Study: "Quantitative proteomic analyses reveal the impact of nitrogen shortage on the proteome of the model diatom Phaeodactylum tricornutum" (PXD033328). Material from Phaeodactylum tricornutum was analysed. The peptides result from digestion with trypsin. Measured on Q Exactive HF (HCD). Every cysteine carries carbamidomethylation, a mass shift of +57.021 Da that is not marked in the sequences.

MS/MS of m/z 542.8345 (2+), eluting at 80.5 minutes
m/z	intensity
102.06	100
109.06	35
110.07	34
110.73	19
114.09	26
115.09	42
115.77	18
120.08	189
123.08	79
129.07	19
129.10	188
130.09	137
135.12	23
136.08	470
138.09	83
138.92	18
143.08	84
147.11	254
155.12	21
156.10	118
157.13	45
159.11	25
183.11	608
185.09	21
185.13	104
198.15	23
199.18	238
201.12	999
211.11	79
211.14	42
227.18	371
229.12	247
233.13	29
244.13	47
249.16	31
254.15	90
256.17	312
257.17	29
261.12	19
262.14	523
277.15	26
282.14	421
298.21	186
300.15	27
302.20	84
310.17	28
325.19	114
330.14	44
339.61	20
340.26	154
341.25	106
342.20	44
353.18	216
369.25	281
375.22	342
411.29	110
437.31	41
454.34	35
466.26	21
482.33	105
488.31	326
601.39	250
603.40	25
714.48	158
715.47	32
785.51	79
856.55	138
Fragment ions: 147.11 [y1] | 262.14 [y2] | 375.22 [y3] | 488.31 [y4] | 601.39 [y5] | 714.48 [y6] | 785.51 [y7] | 856.55 [y8] | 229.12 [b2] | 300.15 [b3] | 129.10 [y1-H2O] | 130.09 [y1-NH3] | 244.13 [y2-H2O] | 211.11 [b2-H2O] | 282.14 [b3-H2O] | 353.18 [b4-H2O] | 466.26 [b5-H2O] | 102.06 [a1] | 201.12 [a2] | 115.09 [internal AA-CO] | 143.08 [internal AA] | 157.13 [internal AL-CO] | 185.13 [internal AL] | 199.18 [internal LL-CO] | 227.18 [internal LL] | 256.17 [internal AAL] | 298.21 [internal ALL] | 340.26 [internal LLL] | 342.20 [internal LID] | 369.25 [internal AALL] | 411.29 [internal ALLL]
Putative peptide: EVAALLLIDK
Estimated confidence: almost certain
Modifications: none; Mass error: +0.4 ppm; Bonds covered: 8 of 9; Protein: Rubisco expression protein (cbbX, A0A6B9XT36); Residues: 40-49; Species: Phaeodactylum tricornutum; Observed mass: 1083.654 Da